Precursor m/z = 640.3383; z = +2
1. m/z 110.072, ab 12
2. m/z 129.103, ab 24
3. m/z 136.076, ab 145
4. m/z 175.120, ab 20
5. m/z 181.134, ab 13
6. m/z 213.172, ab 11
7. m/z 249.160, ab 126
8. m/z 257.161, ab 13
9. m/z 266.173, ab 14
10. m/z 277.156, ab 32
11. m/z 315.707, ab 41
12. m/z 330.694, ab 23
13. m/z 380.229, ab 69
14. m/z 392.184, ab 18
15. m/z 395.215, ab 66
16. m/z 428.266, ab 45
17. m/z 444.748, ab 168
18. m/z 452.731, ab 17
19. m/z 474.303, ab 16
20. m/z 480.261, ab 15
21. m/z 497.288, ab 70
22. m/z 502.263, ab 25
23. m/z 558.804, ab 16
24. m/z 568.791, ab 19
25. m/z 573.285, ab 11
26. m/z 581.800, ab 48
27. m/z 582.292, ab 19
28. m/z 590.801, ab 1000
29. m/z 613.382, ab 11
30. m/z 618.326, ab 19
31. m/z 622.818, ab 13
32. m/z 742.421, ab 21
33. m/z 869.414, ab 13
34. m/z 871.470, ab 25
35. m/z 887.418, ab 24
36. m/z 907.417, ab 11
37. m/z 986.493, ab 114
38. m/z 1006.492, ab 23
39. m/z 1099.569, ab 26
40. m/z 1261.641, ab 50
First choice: YLDEERTVRV
Reliability: confident, 99%
Also possible: -
Modified residues: none
Formula: C55H90N16O19
Monoisotopic mass: 1278.6568 Da
Precursor mass error: +4.1 ppm
Bond coverage: 9 of 9
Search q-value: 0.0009
Protein match: Pigment epithelium-derived factor (SERPINF1, P36955)
Measured neutral mass: 1278.662 Da
Order taken from the database: none
Ions assigned: y(7)^2 = 444.748, imm. Y = 136.076, a(2) = 249.160, y(8)-NH3 = 986.493, y(6)^2 = 380.229, b(9)^2 = 581.800, y(5)^2 = 315.707, b(2) = 277.156, y(9)-NH3 = 1099.569, y(8)^2 = 502.263, y(7)-NH3 = 871.470, b(8) = 1006.492, y(6)-NH3 = 742.421, b(3) = 392.184, y(4) = 474.303, y(9)^2 = 558.804, y(2)-NH3 = 257.161, b(9)-NH3^2 = 573.285, y(5)-NH3 = 613.382, b(7) = 907.417

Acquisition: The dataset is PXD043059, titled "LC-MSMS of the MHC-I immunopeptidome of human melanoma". Taxonomy: Homo sapiens. Conditions of this sample: extract: MHC class I immunoprecipitated peptides. No protease step here; the peptides were measured undigested. Instrument used: orbitrap.